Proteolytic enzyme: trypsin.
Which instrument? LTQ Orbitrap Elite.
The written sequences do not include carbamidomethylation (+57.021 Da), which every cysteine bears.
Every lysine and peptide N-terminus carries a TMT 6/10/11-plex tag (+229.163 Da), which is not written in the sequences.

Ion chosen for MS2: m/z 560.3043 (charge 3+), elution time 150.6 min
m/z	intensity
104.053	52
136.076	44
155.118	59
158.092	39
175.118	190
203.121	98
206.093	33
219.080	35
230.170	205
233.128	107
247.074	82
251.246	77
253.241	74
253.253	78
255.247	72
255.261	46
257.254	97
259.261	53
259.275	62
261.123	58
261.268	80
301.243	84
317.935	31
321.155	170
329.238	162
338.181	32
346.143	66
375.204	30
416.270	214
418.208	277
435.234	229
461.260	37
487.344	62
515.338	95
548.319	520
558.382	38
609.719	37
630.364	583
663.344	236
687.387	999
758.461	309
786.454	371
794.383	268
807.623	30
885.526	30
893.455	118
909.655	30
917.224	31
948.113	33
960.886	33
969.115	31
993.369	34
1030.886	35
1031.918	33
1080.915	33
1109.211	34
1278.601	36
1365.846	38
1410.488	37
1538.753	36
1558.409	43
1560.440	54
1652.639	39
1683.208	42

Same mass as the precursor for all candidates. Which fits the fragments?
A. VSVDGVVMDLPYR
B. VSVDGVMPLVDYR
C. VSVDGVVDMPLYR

Result: A, VSVDGVVMDLPYR. Number of matched b and y ions: 14 for A, 9 for B and 12 for C.

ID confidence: high, 99%
Assigned peaks:
y1 +R: 175.118
y2 +Y: 338.181
y3 +P: 435.234
y4 +L: 548.319
y5 +D: 663.344
y6 +M: 794.383
y7 +V: 893.455
b1 +V: 329.238
b2 +S: 416.270
b3 +V: 515.338
b4 +D: 630.364
b5 +G: 687.387
b6 +V: 786.454
b7 +V: 885.526
y1-17: 158.092
y2-17: 321.155
y3-17: 418.208
a1: 301.243
a3: 487.344
a6: 758.461
int MD-28: 219.080
int PY-28: 233.128
int MD: 247.074
int PY: 261.123
int VMD: 346.143
M immonium: 104.053
Y immonium: 136.076
intact tag: 230.170